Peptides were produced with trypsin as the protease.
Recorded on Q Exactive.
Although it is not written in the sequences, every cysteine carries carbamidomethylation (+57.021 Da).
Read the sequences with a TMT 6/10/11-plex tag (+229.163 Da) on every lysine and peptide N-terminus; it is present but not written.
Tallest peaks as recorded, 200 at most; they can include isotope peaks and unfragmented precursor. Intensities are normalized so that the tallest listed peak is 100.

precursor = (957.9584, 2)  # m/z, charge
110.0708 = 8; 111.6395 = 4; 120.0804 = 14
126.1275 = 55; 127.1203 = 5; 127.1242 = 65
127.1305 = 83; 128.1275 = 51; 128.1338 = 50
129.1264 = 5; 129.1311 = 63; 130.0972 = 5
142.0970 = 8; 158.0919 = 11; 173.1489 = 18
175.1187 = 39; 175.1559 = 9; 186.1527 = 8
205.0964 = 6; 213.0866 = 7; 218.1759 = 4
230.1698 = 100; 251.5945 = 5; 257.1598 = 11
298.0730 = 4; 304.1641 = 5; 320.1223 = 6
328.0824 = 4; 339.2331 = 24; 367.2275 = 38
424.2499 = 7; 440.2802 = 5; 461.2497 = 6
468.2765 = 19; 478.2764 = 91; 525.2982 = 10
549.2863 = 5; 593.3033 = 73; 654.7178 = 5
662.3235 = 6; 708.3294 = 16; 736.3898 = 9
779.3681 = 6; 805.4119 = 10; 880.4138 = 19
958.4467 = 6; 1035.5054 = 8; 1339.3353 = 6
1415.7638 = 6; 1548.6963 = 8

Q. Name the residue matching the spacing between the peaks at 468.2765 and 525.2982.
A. The difference is 57.0217, which corresponds to glycine (G), residue mass 57.0215.

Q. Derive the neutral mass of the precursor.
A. Evaluating 2 × (m/z − 1.00728) gives 1913.902 Da.

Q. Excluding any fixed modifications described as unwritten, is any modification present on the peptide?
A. Yes, list deamidation on N11.

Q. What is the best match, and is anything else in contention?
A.
1) HTGPNSPDTAN[Deamidated]DGFVR - 99%

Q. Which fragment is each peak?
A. Imm-H = 110.0708, Imm-F = 120.0804, reporter ion = 126.1275, reporter ion = 127.1203, reporter ion = 127.1242, reporter ion = 127.1305, reporter ion = 128.1275, reporter ion = 128.1338, reporter ion = 129.1264, reporter ion = 129.1311, y1-NH3 = 158.0919, y1 = 175.1187, internal GF = 205.0964, internal PD = 213.0866, cleaved tag = 230.1698, y2-NH3 = 257.1598, internal GFV = 304.1641, internal DGF = 320.1223, a1 = 339.2331, b1 = 367.2275, a2 = 440.2802, y4-NH3 = 461.2497, b2 = 468.2765, y4 = 478.2764, b3 = 525.2982, y5 = 593.3033, y6 = 708.3294, b5 = 736.3898, y7 = 779.3681, b6-H2O = 805.4119, y8 = 880.4138, b8 = 1035.5054, y15 = 1548.6963

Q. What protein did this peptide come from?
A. Heterogeneous nuclear ribonucleoprotein H (HNRNPH1, P31943), residues 99 to 114; the same sequence is also encoded elsewhere (other genes: 1).

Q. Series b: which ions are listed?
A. b1, b2, b3, b5 and b8.

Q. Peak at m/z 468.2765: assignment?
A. Peak m/z 468.2765 -> b2: the first 2 residues (HT), charge 1+.